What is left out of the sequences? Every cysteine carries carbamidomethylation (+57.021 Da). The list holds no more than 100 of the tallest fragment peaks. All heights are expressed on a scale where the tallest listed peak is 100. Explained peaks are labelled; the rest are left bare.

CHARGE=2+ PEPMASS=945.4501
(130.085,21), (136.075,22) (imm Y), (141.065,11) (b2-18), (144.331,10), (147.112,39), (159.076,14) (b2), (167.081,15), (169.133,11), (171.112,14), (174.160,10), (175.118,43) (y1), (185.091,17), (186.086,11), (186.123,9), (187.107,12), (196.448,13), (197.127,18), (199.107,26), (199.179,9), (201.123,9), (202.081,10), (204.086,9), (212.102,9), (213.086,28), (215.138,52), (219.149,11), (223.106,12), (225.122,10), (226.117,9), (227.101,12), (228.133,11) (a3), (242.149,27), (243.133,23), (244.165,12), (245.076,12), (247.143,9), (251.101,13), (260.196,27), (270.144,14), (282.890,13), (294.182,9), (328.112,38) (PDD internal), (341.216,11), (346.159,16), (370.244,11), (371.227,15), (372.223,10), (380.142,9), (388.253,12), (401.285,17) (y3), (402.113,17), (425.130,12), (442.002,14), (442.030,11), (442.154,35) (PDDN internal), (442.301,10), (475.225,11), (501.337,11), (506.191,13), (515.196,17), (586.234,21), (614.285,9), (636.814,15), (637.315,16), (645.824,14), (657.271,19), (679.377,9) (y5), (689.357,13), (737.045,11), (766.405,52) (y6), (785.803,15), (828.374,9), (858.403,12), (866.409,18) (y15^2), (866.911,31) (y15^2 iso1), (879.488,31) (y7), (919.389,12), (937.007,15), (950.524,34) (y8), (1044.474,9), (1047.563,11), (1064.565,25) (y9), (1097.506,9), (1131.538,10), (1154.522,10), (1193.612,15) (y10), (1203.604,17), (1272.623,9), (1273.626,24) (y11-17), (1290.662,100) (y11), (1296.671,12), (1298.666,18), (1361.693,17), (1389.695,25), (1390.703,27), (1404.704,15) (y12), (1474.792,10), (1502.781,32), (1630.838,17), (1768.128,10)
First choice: GTPDDNPENALSYDLIR
Match probability: 0.99
Calculated mass: 1888.8803 Da; Precursor error: +2.8 ppm; Intensity explained: 32%; Cleavages seen: 11 of 16; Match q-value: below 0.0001; Protein: Uncharacterized LOC115579805 (LOC115579805, A0A671X8I2); Position in protein: 551-567; Observed mass: 1888.886 Da

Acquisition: The specimen is from Sparus aurata. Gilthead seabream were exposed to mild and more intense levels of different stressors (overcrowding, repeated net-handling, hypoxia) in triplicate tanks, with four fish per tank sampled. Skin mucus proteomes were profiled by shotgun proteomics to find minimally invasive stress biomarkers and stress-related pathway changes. The sample: material: skin mucus; treatment: hypoxia. Digestion protease: trypsin. MS used: Q Exactive.